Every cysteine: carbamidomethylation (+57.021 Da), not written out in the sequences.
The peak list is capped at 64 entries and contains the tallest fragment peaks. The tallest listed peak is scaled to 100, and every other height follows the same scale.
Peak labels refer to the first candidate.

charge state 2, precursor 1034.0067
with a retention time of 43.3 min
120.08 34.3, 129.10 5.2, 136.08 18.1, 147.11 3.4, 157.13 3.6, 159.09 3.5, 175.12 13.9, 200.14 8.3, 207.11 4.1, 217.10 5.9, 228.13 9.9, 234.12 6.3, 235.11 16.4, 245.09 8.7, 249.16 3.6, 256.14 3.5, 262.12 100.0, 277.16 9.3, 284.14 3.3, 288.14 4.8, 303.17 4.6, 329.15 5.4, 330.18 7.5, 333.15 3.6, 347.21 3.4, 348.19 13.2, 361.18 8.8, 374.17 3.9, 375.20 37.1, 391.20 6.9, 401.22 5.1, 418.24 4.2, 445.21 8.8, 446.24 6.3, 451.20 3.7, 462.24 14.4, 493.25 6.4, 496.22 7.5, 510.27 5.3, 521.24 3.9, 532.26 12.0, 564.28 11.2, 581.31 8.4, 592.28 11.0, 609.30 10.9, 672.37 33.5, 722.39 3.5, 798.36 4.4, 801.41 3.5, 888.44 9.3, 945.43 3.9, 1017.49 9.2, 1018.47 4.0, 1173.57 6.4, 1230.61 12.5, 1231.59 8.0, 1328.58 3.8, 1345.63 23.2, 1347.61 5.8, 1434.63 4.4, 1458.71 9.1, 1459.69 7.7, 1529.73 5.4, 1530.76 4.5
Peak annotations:
175.12 y_1
361.18 y_3
462.24 y_4
672.37 y_6
801.41 y_7
888.44 y_8
1017.49 y_9
1173.57 y_11
1230.61 y_12
1345.63 y_13
1458.71 y_14
262.12 b_2
375.20 b_3
609.30 b_5
722.39 b_6
445.21 y_4-NH3
245.09 b_2-NH3
521.24 b_4-NH3
592.28 b_5-NH3
234.12 a_2
347.21 a_3
581.31 a_5
200.14 int(NI-CO)
207.11 int(YA-CO)
228.13 int(NI)
235.11 int(YA)
249.16 int(IY-CO)
277.16 int(IY)
329.15 int(N[Deamidated]GGV)
348.19 int(IYA)
391.20 int(NIY)
120.08 F immonium
136.08 Y immonium
Top hit: FNIYAIN[Deamidated]GGVESEPLTGER
Chance of being right: 98%
Modifications: deamidation on N7 | Elemental formula: C91H139N23O32 | Theoretical neutral mass: 2065.9956 Da | Mass error: +1.5 ppm | Intensity explained: 74% | Cleavages seen: 13 of 18 | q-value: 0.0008

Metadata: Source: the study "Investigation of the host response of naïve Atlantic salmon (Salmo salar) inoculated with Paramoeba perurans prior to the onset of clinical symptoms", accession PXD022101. Sample organism: Salmo salar. The sample: material: blood serum. Digest: trypsin. Fragmentation was carried out by HCD, with Q Exactive as the instrument.